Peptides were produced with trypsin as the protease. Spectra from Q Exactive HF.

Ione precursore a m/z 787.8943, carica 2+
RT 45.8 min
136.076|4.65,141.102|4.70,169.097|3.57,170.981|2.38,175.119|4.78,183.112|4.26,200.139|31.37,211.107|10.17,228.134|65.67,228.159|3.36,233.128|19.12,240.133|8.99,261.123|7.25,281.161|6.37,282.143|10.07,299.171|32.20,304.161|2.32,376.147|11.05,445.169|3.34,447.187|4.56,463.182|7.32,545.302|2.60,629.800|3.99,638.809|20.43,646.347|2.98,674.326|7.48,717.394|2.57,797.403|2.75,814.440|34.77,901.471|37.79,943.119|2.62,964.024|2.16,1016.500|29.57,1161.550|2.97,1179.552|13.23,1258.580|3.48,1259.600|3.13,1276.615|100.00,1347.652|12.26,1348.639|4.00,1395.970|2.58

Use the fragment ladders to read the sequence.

For the precursor at m/z 787.8943 in charge state 2+, the neutral mass is 1573.774 Da.

Start at 19.018 (water plus a proton) and follow the y series from the C-terminus:
y1 175.119: +156.101 = R
y2 304.161: +129.042 = E
y4 545.302: +241.141 = possibly L/I + Q
y5 646.347: +101.045 = T
y6 717.394: +71.047 = A
y7 814.440: +97.046 = P
y8 901.471: +87.031 = S
y9 1016.500: +115.029 = D
y10 1179.552: +163.052 = Y
y11 1276.615: +97.063 = P
y12 1347.652: +71.037 = A
From the last y ion to the whole peptide (MH+): 227.13 = possibly A + R, or L/I + N, or Q + V

b ladder from the N-terminus, baseline proton = 1.007:
b2 228.134: +227.127 = possibly A + R, or L/I + N, or Q + V
b3 299.171: +71.037 = A

These steps get as far as (227.127 Da)APYDSPAT(241.141 Da)ER, leaving the gaps open.

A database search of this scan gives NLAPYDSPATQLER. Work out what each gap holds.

NL accounts for the 227.127 gap (calc. 227.127).
QL accounts for the 241.141 gap (calc. 241.143).
Calculated mass 1573.774 Da; observed 1573.774 Da.

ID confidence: almost certain, 99%
Identified fragments:
ion	m/z
y1 +R	175.12
y2 +E	304.16
y4 +QL	545.30
y5 +T	646.35
y6 +A	717.39
y7 +P	814.44
y8 +S	901.47
y9 +D	1016.50
y10 +Y	1179.55
y11 +P	1276.62
y11++	638.81
y12 +A	1347.65
b2 +NL	228.13
b3 +A	299.17
y10-H2O	1161.55
y11-H2O++	629.80
b2-NH3	211.11
b3-H2O	281.16
b3-NH3	282.14
a2	200.14
AP-CO internal	141.10
AP internal	169.10
PY-CO internal	233.13
PY internal	261.12
PYD internal	376.15
APYD internal	447.19
PYDS internal	463.18
immonium Y	136.08